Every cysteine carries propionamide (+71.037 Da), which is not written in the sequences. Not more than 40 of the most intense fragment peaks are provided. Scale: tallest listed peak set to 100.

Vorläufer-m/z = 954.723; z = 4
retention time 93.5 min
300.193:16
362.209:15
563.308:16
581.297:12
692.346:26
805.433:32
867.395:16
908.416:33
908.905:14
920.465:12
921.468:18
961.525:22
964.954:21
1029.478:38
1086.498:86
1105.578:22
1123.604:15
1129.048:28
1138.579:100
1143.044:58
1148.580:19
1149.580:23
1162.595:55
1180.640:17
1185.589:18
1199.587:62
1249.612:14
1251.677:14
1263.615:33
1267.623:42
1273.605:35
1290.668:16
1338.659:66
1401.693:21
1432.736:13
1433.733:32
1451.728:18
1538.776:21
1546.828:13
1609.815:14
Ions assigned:
mz,ion
563.308,y5
692.346,y6
805.433,y7
867.395,b7
908.416,b14^2+
920.465,y32^4+
961.525,y9
964.954,b15^2+
1029.478,b16^2+
1086.498,b17^2+
1105.578,y11
1143.044,b18^2+
1162.595,y12
1199.587,b19^2+
1263.615,b20^2+
1290.668,y13
1401.693,y14-17
Assignment: HREELSDYEERIEELENLLQQGGSGVIETDLSK
Conf.: probable, 90%
Modified residues: none
Monoisotopic mass: 3814.8497 Da
From protein: Thyroid receptor-interacting protein 11 (TRIP11, Q15643)
Residues the ladder does not order: R2-D7, Y8-E14, G23-S24, G25-V26, T29-K33

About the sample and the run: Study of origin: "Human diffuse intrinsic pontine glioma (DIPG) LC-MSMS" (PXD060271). The biological material was derived from Homo sapiens. Peptides were generated by digestion with trypsin. The fragmentation method was HCD, and the measurements were made on Q Exactive HF.